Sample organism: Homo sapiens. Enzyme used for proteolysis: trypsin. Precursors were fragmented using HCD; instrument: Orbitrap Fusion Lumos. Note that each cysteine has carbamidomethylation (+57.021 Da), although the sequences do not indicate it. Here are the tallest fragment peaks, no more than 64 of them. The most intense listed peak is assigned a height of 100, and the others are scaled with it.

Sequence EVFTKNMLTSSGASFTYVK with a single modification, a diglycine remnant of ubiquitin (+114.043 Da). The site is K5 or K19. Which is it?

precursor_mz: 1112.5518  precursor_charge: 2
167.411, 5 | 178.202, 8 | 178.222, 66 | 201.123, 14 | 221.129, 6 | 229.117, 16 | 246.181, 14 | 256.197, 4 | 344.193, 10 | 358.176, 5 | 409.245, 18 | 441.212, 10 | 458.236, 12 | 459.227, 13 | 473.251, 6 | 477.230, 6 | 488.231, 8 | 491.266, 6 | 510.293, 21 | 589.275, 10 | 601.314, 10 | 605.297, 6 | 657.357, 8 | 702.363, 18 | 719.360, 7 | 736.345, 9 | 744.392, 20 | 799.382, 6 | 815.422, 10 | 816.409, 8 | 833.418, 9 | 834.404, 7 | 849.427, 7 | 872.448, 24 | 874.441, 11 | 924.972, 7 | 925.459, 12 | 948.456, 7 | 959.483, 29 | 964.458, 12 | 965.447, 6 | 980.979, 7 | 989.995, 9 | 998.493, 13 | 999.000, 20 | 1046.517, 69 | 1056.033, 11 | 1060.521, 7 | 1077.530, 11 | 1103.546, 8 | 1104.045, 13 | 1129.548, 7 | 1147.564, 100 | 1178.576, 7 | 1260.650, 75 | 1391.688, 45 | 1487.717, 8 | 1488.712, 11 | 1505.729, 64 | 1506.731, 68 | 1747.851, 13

The modified residue is K5: EVFTK(+114.04)NMLTSSGASFTYVK. When tested against y11 at 1147.564, y12 at 1260.650 and y13 at 1391.688, the placement at K5 holds and the placement at K19 does not.

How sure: 99%
Fragment annotation: a2 201.123, b2 229.117, y2 246.181, TK(+114.04) internal 344.193, b3-H2O 358.176, y3 409.245, TK(+114.04)N internal 458.236, b4-H2O 459.227, b4 477.230, K(+114.04)NM internal 488.231, y4 510.293, TK(+114.04)NM internal 589.275, K(+114.04)NML internal 601.314, y5 657.357, b5 719.360, y6 744.392, y7 815.422, b6 833.418, y8 872.448, y15++ 874.441, y16++ 924.972, y9 959.483, b7 964.458, y17-NH3++ 989.995, y17++ 998.493, y17++ M+1 999.000, y10 1046.517, b8-NH3 1060.521, b8 1077.530, precursor-H2O++ 1103.546, precursor-NH3++ 1104.045, y11-H2O 1129.548, y11 1147.564, b9 1178.576, y12 1260.650, y13 1391.688, y14-H2O 1487.717, y14-NH3 1488.712, y14 1505.729, y14 M+1 1506.731, y15 1747.851